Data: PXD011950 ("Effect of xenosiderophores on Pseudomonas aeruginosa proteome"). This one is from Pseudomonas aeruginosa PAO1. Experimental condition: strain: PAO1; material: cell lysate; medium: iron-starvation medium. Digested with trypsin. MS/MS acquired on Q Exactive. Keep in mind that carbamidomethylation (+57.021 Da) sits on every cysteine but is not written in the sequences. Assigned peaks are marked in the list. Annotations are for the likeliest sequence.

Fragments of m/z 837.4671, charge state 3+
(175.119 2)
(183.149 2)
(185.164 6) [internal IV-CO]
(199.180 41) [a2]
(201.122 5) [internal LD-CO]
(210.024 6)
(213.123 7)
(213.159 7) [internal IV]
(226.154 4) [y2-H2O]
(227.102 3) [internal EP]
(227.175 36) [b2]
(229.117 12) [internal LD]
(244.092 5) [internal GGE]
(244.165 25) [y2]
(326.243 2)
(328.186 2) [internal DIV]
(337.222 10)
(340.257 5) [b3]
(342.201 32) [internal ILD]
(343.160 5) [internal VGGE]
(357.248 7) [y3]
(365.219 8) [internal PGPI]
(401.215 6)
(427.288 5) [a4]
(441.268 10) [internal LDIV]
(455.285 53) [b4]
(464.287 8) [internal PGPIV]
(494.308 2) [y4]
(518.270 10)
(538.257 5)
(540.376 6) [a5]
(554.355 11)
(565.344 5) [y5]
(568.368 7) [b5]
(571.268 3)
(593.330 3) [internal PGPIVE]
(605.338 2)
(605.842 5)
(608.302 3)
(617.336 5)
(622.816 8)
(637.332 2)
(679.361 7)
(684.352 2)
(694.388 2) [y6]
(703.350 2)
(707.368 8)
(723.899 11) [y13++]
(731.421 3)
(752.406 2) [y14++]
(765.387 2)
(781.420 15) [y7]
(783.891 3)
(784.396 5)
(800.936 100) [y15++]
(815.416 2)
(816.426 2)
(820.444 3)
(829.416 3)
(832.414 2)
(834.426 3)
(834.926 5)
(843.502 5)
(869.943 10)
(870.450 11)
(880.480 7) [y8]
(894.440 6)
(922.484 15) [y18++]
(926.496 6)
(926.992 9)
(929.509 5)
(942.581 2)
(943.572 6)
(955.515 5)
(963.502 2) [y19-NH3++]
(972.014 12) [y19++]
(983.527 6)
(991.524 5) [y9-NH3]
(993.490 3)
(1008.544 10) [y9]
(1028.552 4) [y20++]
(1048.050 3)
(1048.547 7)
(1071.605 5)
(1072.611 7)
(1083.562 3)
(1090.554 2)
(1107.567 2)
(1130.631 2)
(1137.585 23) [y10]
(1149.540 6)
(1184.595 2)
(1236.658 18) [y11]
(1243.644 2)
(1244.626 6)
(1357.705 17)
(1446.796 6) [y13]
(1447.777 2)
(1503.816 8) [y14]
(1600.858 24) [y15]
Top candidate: LILDIVGGEPGPIVEQVSEAHLPK
Chance of being right: 0.99
Elemental formula: C114H188N28O35 | Theoretical neutral mass: 2509.3792 Da | Intensity explained: 67% | Backbone bonds with an ion: 18 of 23 | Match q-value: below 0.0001 | Protein match: Phenylalanine--tRNA ligase beta subunit (pheT, Q9I0A4) | Position in protein: 378-401 | Precursor neutral mass: 2509.379 Da